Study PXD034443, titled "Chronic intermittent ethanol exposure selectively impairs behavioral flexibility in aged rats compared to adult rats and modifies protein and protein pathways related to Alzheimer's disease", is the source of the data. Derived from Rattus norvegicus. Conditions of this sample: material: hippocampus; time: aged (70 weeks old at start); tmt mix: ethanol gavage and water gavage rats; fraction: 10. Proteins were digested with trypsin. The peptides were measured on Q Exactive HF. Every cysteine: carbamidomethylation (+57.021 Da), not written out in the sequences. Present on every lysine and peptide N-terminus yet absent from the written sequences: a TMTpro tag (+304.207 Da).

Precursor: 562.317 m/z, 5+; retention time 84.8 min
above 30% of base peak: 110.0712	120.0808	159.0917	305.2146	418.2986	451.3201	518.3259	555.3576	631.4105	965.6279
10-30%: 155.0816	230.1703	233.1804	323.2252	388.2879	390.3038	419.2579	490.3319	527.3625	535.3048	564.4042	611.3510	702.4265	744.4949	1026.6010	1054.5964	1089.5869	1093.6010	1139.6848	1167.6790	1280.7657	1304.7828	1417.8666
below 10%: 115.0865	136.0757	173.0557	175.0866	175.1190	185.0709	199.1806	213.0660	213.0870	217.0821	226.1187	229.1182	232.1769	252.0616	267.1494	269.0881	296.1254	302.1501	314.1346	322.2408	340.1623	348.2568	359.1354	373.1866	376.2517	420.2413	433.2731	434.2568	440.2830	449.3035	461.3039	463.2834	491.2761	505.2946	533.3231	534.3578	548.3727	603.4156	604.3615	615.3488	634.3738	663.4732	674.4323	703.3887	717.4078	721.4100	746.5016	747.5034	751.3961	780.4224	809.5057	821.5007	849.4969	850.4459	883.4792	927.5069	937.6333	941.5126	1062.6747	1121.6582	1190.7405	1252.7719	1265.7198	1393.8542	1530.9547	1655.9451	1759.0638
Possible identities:
  LGANSGLHIIIFDEIDAICK, probability 90%
Modified residues: only the fixed ones
Theoretical neutral mass: 2806.5548 Da
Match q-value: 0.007
Observed mass: 2806.549 Da
Order taken from the database: G2-H8, F12-D13, E14-I18
Fragment assignments: 110.07: immonium H, 120.08: immonium F, 305.21: cleaved tag, 390.30: a_1, 418.30: b_1, 451.32: y_1, 611.35: y_2, 1026.60: a_8, 1054.60: b_8, 1139.68: a_9, 1167.68: b_9, 1252.77: a_10, 1280.77: b_10, 1393.85: b_11, 1655.95: b_13